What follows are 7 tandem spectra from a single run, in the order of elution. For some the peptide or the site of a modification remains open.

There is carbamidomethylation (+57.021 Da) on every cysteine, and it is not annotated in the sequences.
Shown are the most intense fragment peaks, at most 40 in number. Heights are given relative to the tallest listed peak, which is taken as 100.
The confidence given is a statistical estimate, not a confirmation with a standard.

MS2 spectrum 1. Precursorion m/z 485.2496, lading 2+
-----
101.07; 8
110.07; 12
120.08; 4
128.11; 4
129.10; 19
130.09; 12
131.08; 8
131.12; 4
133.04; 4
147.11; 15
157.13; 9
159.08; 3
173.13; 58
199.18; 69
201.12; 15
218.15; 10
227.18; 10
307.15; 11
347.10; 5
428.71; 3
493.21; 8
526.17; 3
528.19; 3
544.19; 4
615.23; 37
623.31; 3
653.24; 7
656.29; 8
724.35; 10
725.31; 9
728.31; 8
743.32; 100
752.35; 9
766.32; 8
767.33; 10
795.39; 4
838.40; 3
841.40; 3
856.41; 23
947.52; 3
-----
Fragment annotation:
147.11	y1 +K
218.15	y2 +A
656.29	y6
743.32	y7 +S
856.41	y8 +I
428.71	y8++
227.18	b2 +LI
752.35	b7
129.10	y1-H2O
130.09	y1-NH3
201.12	y2-NH3
725.31	y7-H2O
838.40	y8-H2O
199.18	a2
724.35	a7
131.08	int SA-CO
159.08	int SA
Sequences that fit:
* LISSAEEAK with a sodium ion in place of a proton (+21.982 Da); the site is not settled	90%
Observed mass: 968.485 Da

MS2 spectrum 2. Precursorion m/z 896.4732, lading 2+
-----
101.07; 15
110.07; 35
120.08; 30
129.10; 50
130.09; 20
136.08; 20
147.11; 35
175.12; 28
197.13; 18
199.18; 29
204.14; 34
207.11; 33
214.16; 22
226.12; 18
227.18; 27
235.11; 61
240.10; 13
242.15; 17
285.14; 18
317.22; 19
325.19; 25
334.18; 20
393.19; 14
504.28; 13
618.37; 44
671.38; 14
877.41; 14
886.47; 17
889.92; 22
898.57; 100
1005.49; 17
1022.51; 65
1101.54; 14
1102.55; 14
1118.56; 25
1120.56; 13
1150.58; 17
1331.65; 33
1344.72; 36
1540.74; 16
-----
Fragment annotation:
147.11	y1 +K
204.14	y2 +G
317.22	y3 +L
242.15	b2 +QI
1118.56	b9
129.10	y1-H2O
130.09	y1-NH3
1101.54	b9-NH3
101.07	a1
214.16	a2
136.08	immonium Y
Sequences that fit:
* QIMIRPESYPQELGK isolated at M+3	85%
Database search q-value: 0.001
Observed mass: 1790.932 Da (M+3 peak)

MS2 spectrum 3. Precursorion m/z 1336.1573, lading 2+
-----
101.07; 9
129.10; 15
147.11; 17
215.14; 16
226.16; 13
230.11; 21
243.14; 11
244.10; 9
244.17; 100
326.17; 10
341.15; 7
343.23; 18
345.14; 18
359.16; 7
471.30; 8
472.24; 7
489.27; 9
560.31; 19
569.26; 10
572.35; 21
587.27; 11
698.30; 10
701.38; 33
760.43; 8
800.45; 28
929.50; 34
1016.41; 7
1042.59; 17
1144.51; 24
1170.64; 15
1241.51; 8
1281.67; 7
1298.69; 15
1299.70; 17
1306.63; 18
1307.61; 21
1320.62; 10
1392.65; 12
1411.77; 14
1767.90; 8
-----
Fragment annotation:
147.11	y1 +K
244.17	y2 +P
343.23	y3 +V
471.30	y4 +Q
572.35	y5 +T
701.38	y6 +E
800.45	y7 +V
929.50	y8 +E
1042.59	y9 +I
1170.64	y10 +Q
1298.69	y11 +Q
1411.77	y12 +L
1767.90	y15 +NNQ
243.14	b2 +EI
472.24	b4 +TQ
587.27	b5 +D
1016.41	b9
129.10	y1-H2O
226.16	y2-H2O
1281.67	y11-NH3
326.17	b3-H2O
569.26	b5-H2O
698.30	b6-H2O
1241.51	b11-NH3
215.14	a2
230.11	int TQ
345.14	int TQD
359.16	int ETQ
101.07	immonium Q
Sequences that fit:
* EITQDEGENNQLQQIEVETQVPK isolated at M+2	95%
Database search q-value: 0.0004
Observed mass: 2670.300 Da (M+2 peak)

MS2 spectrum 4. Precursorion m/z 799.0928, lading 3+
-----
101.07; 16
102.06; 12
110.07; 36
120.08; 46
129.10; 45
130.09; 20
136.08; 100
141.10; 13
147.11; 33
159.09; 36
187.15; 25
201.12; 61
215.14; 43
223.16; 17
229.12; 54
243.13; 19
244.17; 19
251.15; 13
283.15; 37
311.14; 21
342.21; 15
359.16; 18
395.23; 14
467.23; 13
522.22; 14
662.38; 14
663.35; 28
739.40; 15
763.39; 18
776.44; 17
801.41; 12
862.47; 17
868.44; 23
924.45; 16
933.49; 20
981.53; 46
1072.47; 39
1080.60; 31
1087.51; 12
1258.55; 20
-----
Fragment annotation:
147.11	y1 +K
662.38	y6
467.23	b4
663.35	b6 +PV
776.44	b7 +I
129.10	y1-H2O
130.09	y1-NH3
801.41	b15-H2O++
101.07	immonium Q
102.06	immonium E
110.07	immonium H
Sequences that fit:
* THLDPVIQSALENNSISSELVK isolated at M+1	55%
Observed mass: 2394.257 Da (M+1 peak)

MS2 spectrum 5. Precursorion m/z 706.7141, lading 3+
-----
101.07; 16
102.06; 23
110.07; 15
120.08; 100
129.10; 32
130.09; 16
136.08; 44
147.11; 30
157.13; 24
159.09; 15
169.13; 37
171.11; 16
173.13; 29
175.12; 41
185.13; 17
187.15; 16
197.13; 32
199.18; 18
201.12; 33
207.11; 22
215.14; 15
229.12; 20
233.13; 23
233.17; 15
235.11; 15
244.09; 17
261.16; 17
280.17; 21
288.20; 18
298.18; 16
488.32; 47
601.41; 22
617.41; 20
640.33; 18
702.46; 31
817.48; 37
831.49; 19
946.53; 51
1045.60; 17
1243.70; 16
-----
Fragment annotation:
175.12	y1 +R
288.20	y2 +L
488.32	y4 +SI
601.41	y5 +I
702.46	y6 +T
817.48	y7 +D
946.53	y8 +E
1045.60	y9 +V
1243.70	y11 +PT
235.11	b2 +FS
207.11	a2
169.13	int PV-CO
173.13	int VT-CO
187.15	int TI-CO
197.13	int PV
201.12	int VT
215.14	int TI
229.12	int VE
244.09	int NE
280.17	int PVT-H2O
298.18	int PVT
640.33	int PVTVNE
102.06	immonium E
120.08	immonium F
Sequences that fit:
* FSPVTVNEPTVEDTISILR isolated at M+1	98%
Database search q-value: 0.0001
Observed mass: 2117.120 Da (M+1 peak)

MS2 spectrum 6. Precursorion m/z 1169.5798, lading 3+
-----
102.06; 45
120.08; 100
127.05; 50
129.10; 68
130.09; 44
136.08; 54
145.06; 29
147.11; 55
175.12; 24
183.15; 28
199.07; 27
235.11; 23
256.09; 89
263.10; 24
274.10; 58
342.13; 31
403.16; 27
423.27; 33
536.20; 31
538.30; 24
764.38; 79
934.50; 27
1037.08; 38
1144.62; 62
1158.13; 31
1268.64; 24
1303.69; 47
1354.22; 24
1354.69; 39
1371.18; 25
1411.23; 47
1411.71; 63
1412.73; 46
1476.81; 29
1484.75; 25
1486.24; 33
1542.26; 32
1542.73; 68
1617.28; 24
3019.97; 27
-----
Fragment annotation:
147.11	y1 +K
423.27	y3 +YI
538.30	y4 +D
764.38	y6 +PE
934.50	y8 +GL
1144.62	y10 +PL
1476.81	y13 +GFK
1037.08	y18++
1158.13	y20++ +EI
1303.69	y22++ +YQ
1354.22	y23++ +T
1411.71	y24++ +D
145.06	b2 +GS
274.10	b3 +E
536.20	b5 +FD
1371.18	b24++
129.10	y1-H2O
130.09	y1-NH3
127.05	b2-H2O
256.09	b3-H2O
403.16	b4-H2O
235.11	int FD-CO
263.10	int FD
342.13	int PED
102.06	immonium E
120.08	immonium F
136.08	immonium Y
Sequences that fit:
* GSEFDFDTYQEIIN(deam)RPDGFKPLGLPEDYIK isolated at M+2	90%
Observed mass: 3505.718 Da (M+2 peak)

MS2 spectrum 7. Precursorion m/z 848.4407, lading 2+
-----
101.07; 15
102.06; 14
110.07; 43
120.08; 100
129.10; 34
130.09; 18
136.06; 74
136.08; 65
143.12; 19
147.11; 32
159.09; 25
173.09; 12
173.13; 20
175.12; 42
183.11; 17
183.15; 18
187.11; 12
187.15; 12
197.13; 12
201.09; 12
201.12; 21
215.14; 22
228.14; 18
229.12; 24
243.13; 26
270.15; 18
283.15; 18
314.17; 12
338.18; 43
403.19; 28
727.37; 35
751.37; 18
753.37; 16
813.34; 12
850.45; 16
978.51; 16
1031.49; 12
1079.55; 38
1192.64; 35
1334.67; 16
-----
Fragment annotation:
175.12	y1 +R
751.37	y6
978.51	y8 +NL
1079.55	y9 +T
1192.64	y10 +L
403.19	b4
270.15	b3-H2O
120.08	immonium F
Sequences that fit:
* SSIDVLTNLTNFVDR isolated at M+2	85%
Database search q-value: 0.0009
Observed mass: 1694.867 Da (M+2 peak)

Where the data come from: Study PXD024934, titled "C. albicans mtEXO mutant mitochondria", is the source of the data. This sample is of Candida albicans origin. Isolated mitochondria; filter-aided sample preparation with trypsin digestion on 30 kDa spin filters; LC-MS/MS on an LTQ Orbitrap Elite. Sample conditions: material: isolated mitochondria; extract: FASP trypsin digest. Enzyme: trypsin. Run on LTQ Orbitrap Elite, fragmented with HCD.